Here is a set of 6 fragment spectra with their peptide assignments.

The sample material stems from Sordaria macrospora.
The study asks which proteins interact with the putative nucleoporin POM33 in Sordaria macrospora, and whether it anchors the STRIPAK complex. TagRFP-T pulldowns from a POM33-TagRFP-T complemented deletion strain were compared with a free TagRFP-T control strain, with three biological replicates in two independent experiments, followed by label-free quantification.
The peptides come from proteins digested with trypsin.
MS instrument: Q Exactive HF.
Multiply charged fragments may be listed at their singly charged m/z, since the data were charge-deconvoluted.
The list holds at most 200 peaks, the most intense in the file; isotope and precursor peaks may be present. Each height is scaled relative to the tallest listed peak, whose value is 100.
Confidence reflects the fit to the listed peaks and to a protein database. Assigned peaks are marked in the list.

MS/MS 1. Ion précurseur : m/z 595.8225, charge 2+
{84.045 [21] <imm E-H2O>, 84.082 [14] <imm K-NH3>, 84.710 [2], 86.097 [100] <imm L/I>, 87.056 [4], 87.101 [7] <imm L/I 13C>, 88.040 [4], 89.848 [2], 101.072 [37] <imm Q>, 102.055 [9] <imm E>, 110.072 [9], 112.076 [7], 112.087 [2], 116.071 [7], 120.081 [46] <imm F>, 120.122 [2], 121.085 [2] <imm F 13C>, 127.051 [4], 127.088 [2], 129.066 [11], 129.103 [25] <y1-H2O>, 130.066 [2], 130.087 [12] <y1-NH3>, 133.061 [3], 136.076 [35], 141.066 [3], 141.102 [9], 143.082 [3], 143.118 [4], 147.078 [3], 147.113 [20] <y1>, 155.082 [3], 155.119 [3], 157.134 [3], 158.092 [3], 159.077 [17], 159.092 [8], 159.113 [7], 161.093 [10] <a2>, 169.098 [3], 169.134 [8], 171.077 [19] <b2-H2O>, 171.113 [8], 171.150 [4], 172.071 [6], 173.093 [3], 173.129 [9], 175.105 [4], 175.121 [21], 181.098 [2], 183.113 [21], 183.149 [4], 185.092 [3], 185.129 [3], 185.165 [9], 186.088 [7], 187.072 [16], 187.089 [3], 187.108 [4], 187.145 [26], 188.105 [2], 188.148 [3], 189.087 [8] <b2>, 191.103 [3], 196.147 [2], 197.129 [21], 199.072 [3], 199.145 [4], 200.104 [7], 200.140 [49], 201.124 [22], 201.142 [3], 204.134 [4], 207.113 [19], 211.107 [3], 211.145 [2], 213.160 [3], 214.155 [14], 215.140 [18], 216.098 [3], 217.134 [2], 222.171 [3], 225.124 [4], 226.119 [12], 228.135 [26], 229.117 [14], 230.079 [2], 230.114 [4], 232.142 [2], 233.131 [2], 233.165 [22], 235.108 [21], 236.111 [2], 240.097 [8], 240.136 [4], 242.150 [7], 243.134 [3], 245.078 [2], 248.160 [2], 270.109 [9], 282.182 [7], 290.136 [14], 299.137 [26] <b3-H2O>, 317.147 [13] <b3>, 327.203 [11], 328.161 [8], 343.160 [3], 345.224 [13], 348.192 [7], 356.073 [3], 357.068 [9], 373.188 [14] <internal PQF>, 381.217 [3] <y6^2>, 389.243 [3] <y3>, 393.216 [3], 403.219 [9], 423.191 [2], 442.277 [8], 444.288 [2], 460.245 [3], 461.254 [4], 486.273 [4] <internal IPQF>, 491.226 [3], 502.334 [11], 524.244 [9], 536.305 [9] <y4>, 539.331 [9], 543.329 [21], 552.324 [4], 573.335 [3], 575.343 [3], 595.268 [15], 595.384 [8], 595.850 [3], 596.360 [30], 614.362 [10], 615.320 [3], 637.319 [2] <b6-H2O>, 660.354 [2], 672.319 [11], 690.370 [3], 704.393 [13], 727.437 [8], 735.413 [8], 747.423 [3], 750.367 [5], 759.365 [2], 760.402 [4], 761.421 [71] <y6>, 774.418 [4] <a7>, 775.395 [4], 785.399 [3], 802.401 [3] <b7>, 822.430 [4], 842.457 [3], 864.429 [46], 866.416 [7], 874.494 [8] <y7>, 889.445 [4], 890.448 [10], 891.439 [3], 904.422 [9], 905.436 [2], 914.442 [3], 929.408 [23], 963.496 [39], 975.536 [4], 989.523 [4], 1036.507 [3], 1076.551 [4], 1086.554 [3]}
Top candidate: STQIPQFLEK [0.99]

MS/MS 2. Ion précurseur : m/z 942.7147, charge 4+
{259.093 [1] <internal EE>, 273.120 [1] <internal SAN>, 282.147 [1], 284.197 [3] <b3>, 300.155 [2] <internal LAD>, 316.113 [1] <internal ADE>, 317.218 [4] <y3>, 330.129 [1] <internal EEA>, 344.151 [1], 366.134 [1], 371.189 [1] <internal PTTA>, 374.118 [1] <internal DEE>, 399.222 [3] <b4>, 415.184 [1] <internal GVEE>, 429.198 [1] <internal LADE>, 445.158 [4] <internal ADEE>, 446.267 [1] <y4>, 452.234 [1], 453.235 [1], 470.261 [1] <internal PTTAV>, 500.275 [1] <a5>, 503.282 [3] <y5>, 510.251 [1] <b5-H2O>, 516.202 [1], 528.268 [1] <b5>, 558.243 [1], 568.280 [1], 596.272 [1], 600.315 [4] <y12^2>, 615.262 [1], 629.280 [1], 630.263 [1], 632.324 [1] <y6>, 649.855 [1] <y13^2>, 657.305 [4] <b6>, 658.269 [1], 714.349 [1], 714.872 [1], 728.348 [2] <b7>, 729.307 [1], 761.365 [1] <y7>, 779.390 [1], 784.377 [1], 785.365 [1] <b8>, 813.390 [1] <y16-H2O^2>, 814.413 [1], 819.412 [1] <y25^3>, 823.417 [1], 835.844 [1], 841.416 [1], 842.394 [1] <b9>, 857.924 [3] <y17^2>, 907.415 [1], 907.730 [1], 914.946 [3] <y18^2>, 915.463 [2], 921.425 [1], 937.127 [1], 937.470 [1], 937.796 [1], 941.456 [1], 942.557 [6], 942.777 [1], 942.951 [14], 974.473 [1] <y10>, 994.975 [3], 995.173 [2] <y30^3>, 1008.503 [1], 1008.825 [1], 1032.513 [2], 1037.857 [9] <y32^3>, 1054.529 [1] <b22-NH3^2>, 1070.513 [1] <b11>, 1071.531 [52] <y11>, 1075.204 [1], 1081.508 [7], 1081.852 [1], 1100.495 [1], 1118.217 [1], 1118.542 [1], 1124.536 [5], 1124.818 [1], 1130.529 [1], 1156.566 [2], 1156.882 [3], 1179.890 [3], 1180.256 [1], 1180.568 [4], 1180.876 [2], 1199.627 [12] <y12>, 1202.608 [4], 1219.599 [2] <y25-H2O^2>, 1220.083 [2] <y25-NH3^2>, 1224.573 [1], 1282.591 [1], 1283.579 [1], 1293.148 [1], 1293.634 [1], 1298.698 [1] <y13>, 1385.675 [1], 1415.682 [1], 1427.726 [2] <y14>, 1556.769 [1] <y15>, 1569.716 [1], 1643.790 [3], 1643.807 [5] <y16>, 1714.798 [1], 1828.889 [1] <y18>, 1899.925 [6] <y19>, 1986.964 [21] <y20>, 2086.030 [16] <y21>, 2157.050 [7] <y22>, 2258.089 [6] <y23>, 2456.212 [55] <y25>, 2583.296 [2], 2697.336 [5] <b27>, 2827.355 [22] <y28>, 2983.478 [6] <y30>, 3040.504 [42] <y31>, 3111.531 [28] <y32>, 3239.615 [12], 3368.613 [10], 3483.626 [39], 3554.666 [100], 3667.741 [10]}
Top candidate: VLADEEAGGVENKPTTAVSANASEEVKPGGVEEGEGLK [0.99]

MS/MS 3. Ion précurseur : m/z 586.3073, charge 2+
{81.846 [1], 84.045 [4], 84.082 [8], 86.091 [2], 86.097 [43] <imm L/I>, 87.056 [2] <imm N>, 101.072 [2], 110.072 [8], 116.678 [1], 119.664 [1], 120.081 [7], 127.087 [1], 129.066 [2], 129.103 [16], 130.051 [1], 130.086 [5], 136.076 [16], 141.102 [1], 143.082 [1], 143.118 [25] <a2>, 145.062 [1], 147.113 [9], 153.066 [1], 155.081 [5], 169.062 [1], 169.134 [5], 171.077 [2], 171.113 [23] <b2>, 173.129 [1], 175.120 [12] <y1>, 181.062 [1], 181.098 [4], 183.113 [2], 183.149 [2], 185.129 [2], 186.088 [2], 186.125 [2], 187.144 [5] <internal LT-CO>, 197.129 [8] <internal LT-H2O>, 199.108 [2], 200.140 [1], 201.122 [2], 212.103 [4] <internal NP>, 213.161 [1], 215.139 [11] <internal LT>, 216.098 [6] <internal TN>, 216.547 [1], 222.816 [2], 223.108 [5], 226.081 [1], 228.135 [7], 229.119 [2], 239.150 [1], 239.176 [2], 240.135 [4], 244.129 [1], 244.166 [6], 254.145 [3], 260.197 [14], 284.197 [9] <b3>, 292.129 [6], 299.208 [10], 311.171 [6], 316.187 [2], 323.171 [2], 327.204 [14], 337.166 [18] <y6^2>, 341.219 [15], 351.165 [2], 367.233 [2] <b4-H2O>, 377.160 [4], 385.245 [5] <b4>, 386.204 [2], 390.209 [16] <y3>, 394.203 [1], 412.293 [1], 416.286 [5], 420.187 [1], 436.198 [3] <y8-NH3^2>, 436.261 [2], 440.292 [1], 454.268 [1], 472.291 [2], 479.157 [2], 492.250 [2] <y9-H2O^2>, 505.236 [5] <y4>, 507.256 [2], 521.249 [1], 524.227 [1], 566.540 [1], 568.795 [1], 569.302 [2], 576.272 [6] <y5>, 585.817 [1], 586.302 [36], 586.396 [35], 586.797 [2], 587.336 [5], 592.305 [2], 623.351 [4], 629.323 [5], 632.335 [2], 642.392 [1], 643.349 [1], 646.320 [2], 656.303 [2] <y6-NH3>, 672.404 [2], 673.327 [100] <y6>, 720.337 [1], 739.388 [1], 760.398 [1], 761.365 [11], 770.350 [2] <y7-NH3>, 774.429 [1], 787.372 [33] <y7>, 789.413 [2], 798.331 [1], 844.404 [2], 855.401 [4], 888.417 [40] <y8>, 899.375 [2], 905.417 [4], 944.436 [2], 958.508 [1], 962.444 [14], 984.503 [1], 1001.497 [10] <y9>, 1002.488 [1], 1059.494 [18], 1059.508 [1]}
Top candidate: GILTNPADNTR [0.99]

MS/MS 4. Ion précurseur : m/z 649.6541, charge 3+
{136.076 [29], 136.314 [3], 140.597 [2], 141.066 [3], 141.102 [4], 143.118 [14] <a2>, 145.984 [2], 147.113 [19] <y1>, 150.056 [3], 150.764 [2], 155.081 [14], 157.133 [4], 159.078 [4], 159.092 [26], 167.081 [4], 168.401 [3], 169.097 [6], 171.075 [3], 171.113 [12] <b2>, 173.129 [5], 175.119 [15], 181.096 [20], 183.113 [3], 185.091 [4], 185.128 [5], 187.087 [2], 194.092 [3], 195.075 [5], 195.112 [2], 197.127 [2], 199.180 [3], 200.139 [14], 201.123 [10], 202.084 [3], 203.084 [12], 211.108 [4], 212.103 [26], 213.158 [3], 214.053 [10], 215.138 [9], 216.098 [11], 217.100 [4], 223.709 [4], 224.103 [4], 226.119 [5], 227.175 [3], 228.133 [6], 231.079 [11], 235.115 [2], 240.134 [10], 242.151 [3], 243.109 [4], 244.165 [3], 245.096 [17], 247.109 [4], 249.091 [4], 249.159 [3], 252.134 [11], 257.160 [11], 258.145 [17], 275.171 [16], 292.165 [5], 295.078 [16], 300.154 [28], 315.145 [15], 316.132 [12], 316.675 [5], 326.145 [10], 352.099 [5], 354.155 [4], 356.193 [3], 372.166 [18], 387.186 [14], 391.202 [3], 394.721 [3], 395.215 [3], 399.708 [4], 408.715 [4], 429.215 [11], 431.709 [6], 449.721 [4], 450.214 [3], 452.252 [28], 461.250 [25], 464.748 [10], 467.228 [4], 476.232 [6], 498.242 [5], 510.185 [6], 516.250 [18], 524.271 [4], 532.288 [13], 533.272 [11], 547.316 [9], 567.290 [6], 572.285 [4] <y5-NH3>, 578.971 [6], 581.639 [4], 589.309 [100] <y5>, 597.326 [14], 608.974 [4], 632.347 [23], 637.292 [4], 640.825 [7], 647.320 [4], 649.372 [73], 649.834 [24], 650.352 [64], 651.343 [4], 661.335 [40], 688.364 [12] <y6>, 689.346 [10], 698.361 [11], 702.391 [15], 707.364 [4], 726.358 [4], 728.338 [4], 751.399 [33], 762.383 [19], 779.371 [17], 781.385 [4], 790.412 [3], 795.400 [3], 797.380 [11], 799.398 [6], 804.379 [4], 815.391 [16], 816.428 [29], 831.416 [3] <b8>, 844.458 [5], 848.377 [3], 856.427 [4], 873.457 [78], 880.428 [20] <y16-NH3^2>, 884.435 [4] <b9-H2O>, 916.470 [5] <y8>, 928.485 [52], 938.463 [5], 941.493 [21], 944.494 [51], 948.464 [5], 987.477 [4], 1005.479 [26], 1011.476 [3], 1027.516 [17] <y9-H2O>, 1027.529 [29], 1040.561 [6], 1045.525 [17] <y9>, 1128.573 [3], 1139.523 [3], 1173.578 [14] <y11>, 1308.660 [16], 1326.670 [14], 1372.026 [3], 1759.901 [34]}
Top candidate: GIQM(ox)TNIGAEDIVDGNRK [0.90]

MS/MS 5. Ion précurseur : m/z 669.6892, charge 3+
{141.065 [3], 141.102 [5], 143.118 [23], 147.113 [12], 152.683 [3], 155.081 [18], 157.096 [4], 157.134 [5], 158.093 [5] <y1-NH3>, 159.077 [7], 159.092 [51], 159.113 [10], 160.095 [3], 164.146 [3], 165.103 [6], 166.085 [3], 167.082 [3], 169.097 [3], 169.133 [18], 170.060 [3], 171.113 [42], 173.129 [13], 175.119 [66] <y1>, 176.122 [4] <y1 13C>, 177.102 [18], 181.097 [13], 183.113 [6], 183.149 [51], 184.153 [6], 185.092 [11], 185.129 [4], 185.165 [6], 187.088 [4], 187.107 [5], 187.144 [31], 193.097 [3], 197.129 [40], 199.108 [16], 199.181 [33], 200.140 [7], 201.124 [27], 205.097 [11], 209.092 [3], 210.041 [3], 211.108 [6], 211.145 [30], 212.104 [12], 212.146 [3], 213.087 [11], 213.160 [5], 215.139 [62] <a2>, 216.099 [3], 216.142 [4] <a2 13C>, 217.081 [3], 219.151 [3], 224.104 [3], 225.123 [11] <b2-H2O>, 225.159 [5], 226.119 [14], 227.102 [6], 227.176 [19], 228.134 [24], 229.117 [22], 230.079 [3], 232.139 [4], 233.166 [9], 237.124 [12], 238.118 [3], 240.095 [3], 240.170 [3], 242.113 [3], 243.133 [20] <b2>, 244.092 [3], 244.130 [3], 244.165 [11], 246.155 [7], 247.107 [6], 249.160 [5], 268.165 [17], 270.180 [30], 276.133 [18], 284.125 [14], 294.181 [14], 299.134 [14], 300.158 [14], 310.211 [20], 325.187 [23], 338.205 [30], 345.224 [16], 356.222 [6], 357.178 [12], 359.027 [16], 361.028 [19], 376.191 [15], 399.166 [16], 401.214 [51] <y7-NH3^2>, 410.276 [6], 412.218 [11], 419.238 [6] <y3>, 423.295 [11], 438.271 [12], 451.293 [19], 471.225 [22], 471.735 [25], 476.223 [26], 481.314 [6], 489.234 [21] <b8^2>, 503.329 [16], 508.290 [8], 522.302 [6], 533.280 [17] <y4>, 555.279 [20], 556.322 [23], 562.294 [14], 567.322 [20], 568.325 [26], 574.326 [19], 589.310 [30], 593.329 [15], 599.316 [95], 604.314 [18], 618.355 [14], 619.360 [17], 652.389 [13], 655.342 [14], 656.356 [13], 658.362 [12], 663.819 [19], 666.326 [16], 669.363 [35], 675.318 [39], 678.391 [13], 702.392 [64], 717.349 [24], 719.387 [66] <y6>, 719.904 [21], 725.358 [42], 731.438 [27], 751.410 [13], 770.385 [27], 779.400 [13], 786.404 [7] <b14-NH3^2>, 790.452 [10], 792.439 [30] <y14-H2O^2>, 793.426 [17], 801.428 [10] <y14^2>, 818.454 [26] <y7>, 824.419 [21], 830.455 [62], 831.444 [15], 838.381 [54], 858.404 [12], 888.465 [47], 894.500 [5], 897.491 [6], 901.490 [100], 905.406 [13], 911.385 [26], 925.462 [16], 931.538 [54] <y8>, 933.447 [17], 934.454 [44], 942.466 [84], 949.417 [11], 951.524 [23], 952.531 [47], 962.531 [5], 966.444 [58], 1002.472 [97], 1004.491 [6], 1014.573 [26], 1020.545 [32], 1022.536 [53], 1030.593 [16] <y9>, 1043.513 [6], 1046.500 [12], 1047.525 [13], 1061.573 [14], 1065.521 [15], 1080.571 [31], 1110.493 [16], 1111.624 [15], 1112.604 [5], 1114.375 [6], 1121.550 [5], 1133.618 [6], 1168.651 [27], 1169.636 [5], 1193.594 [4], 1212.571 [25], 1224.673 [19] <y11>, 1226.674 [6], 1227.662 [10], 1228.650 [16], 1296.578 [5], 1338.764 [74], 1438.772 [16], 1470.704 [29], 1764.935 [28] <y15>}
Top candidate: EIYTYIGHVLVSVNPFR [0.90]

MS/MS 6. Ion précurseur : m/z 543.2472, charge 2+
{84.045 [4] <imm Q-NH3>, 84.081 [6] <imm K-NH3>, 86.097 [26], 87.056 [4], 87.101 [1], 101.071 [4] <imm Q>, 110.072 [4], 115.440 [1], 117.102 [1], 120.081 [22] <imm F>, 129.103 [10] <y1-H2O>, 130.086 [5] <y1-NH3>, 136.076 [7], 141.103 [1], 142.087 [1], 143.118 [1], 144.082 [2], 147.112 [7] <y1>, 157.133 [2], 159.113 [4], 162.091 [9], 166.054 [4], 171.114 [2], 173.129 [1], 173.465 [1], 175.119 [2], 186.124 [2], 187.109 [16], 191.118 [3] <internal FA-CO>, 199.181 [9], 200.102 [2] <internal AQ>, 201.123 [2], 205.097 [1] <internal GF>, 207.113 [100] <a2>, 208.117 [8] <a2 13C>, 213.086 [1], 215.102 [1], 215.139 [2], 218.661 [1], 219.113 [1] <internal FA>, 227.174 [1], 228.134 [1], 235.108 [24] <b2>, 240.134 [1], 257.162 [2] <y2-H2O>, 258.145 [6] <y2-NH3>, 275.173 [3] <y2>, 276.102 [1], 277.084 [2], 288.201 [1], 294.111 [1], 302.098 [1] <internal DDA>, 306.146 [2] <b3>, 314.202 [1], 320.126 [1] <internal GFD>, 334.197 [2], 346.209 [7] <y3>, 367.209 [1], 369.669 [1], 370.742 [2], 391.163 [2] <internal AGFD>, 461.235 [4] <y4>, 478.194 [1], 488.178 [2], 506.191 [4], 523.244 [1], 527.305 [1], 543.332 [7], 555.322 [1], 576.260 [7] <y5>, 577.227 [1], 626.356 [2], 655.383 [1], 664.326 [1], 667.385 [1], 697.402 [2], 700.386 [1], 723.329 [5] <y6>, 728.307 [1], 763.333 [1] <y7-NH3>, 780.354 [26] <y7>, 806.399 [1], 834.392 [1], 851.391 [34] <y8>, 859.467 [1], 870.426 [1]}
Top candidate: SFAGFDDAQK [0.99]